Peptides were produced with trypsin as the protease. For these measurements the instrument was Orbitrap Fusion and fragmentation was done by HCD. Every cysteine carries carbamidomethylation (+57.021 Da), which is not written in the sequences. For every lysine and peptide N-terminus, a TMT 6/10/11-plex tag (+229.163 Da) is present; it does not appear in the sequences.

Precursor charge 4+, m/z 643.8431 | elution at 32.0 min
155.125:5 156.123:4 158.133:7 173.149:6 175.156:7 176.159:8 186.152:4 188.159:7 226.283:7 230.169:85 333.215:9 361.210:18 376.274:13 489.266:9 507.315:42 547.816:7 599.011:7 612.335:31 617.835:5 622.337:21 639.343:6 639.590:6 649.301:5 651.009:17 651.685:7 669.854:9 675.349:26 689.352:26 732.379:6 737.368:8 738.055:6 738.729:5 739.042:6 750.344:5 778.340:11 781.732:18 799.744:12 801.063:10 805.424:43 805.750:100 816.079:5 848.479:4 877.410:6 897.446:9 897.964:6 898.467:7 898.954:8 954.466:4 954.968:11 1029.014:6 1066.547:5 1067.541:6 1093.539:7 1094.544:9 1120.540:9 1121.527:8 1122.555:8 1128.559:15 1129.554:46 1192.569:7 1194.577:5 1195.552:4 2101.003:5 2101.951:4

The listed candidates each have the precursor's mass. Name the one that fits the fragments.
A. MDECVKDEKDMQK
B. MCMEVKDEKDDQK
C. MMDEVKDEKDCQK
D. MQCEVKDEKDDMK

D fits best. Matched fragment ions of the b and y series: 3 for A, 3 for B, 3 for C and 19 for D.

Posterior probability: 99%
What each peak is: 376.274 = y1 | 507.315 = y2 | 622.337 = y3 | 737.368 = y4 | 547.816 = y5 2+ | 612.335 = y6 2+ | 669.854 = y7 2+ | 848.479 = y8 2+ | 599.011 = y9 3+ | 738.055 = y12 3+ | 361.210 = b1 | 489.266 = b2 | 649.301 = b3 | 778.340 = b4 | 877.410 = b5 | 617.835 = b6 2+ | 675.349 = b7 2+ | 651.009 = b10 3+ | 689.352 = b11 3+ | 333.215 = a1 | 750.344 = a4 | 639.343 = precursor-H2O 4+ | 639.590 = precursor-NH3 4+ | 230.169 = cleaved tag